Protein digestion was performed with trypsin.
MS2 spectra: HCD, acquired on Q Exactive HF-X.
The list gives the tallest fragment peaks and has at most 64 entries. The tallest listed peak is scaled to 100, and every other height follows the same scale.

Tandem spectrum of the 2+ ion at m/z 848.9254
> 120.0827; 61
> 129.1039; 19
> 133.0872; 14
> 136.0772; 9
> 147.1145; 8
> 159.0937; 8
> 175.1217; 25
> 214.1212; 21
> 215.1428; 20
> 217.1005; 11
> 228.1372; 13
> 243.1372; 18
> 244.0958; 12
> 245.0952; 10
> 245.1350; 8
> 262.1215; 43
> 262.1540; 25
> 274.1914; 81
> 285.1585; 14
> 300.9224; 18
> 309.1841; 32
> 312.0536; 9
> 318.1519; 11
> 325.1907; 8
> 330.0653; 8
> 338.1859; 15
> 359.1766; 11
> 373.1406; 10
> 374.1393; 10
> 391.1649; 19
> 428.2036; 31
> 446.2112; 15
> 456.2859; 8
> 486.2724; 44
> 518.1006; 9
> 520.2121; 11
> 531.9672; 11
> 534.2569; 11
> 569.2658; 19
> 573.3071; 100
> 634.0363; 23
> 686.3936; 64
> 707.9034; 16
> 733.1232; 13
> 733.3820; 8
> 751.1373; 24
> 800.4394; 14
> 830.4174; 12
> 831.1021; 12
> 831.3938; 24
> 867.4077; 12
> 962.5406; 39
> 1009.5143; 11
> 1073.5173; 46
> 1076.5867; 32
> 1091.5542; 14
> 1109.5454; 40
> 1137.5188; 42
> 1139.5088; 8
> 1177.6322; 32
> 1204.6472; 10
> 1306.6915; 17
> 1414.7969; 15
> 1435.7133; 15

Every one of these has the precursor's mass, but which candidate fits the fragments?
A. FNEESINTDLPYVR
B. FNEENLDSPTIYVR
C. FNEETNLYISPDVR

Best fit: C
The number of matched b and y ions is 7 for A, 7 for B and 12 for C.

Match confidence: firm, 99%
Peak annotations: F immonium 120.0827, Y immonium 136.0772, y1 175.1217, NL internal 228.1372, NE internal 244.0958, b2-17 245.0952, b2 262.1215, y2 274.1914, NEE internal 373.1406, b3-17 374.1393, b3 391.1649, y4 486.2724, b4 520.2121, y5 573.3071, y6 686.3936, y8 962.5406, y9 1076.5867, y10 1177.6322, y11 1306.6915, y12 1435.7133